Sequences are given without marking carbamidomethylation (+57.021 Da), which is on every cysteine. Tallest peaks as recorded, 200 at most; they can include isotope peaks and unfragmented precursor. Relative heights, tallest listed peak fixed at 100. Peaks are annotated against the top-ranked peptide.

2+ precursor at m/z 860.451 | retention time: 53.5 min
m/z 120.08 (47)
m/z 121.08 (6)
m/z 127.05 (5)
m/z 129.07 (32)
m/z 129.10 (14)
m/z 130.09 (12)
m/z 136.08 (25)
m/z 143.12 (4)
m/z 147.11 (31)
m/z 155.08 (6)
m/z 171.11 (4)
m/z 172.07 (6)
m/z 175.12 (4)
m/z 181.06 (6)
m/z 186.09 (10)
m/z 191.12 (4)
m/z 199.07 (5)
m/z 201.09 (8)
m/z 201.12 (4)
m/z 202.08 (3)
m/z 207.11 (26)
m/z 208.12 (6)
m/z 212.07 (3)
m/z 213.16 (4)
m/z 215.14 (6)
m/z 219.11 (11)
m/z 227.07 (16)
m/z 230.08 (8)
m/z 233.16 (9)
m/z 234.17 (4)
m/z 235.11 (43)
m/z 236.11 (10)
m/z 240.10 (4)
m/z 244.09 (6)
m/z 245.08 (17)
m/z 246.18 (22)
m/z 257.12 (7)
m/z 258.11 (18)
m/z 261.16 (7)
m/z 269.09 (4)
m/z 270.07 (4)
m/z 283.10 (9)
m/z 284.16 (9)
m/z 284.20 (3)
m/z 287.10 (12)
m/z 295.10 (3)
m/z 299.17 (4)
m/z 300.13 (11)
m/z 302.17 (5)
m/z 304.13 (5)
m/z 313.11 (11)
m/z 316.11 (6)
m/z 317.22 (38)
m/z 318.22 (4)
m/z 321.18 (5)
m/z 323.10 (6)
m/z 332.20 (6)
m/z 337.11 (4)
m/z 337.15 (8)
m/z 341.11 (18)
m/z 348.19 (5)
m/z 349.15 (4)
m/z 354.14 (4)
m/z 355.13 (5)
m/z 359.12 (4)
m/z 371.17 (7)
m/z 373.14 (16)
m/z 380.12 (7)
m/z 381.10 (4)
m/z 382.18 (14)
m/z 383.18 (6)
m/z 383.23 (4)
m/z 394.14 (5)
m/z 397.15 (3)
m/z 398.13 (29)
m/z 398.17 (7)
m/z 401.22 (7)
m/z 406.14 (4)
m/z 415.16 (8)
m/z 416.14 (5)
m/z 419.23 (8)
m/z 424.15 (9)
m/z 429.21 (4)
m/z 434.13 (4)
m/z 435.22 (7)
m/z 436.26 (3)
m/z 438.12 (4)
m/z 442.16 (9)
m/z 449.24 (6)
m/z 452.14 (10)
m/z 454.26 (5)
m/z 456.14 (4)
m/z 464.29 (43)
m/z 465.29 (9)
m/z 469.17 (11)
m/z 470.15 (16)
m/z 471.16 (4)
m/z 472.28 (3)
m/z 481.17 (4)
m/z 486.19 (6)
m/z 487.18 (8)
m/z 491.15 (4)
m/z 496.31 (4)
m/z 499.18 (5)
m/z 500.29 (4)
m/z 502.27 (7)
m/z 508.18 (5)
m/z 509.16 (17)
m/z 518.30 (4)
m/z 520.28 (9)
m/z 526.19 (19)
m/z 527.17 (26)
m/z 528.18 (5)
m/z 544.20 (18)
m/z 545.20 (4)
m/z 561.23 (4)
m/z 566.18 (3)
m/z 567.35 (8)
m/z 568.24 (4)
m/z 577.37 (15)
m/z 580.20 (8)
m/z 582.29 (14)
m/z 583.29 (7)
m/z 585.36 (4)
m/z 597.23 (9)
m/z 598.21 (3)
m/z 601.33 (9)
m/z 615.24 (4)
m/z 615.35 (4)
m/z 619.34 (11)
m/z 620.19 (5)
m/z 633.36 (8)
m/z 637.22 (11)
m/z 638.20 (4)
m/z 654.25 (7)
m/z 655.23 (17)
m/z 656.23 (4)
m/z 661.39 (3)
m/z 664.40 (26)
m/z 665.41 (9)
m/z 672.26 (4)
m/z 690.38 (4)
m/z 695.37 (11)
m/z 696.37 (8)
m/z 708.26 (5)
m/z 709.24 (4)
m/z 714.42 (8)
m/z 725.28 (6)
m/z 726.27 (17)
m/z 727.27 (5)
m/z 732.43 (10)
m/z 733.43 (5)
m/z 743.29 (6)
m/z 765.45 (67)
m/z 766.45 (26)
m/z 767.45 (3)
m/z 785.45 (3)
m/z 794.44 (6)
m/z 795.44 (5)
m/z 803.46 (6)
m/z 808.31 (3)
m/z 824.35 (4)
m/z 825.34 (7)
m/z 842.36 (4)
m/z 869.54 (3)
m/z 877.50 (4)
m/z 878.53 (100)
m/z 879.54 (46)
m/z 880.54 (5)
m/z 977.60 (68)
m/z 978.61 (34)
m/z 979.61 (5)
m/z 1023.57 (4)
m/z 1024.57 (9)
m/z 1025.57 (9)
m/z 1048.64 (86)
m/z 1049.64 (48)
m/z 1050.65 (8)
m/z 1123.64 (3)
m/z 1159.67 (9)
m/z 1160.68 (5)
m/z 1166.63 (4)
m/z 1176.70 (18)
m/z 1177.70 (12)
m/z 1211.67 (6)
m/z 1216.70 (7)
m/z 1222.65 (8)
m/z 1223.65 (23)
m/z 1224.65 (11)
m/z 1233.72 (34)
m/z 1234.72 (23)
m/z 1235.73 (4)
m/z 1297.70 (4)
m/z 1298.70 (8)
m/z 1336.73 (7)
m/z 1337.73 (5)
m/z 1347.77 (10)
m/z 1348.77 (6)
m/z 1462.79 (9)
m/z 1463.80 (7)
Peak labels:
- y1, 147.11
- y2, 246.18
- y3, 317.22
- y4, 464.29
- y5, 577.37
- y6, 664.40
- y7, 765.45
- y8, 878.53
- y9, 977.60
- y10, 1048.64
- y11, 1176.70
- y12, 1233.72
- y13, 1347.77
- y14, 1462.79
- b2, 129.07
- b3, 258.11
- b4, 373.14
- b5, 487.18
- b6, 544.20
- b7, 672.26
- b8, 743.29
- b9, 842.36
- y1-H2O, 129.10
- y1-NH3, 130.09
- y11-NH3, 1159.67
- y12-NH3, 1216.70
- b3-H2O, 240.10
- b4-H2O, 355.13
- b5-H2O, 469.17
- b5-NH3, 470.15
- b6-H2O, 526.19
- b6-NH3, 527.17
- b7-H2O, 654.25
- b7-NH3, 655.23
- b8-H2O, 725.28
- b8-NH3, 726.27
- b9-H2O, 824.35
- b9-NH3, 825.34
- int. AV-CO, 143.12
- int. AV, 171.11
- int. NG, 172.07
- int. GQ, 186.09
- int. FA-CO, 191.12
- int. AE, 201.09
- int. SL, 201.12
- int. DN-CO, 202.08
- int. VI, 213.16
- int. IT, 215.14
- int. FA, 219.11
- int. ED-H2O, 227.07
- int. DN, 230.08
- int. LF-CO, 233.16
- int. ED, 245.08
- int. GQA, 257.12
- int. LF, 261.16
- int. ITS-H2O, 284.16
- int. AVI, 284.20
- int. DNG, 287.10
- int. QAV, 299.17
- int. NGQ, 300.13
- int. ITS, 302.17
- int. AED, 316.11
- int. LFA, 332.20
- int. EDN-H2O, 341.11
- int. SLF, 348.19
- int. EDN, 359.12
- int. NGQA, 371.17
- int. DNGQ, 415.16
- int. EDNG, 416.14
- int. SLFA, 419.23
- int. TSLF, 449.24
- immonium F, 120.08
- immonium F 13C, 121.08
- y3 13C, 318.22
- y4 13C, 465.29
- b5-NH3 13C, 471.16
- b6-NH3 13C, 528.18
- b6 13C, 545.20
- b7-NH3 13C, 656.23
- y6 13C, 665.41
- b8-NH3 13C, 727.27
- y7 13C, 766.45
- y7 13C2, 767.45
- y8 13C, 879.54
- y8 13C2, 880.54
- y9 13C, 978.61
- y9 13C2, 979.61
- y10 13C, 1049.64
- y10 13C2, 1050.65
- y11-NH3 13C, 1160.68
- y11 13C, 1177.70
- y12 13C, 1234.72
- y12 13C2, 1235.73
- y13 13C, 1348.77
- y14 13C, 1463.80
Assignment: GAEDNGQAVITSLFAVK
Chance of being right: 0.99
Alternatives: nothing close
Formula: C75H122N20O26
Matched intensity: 66%
Species: Coprothermobacter proteolyticus

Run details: The sample: organism: SEM1b microbial consortium (Ruminiclostridium thermocellum, Coprothermobacter proteolyticus, Methanothermobacter thermautotrophicus and others); material: cells from culture; medium: spruce cellulose medium; time: 23 h. Protein cleavage by trypsin. Mass spectrometer: Q Exactive. Fragmentation method: HCD.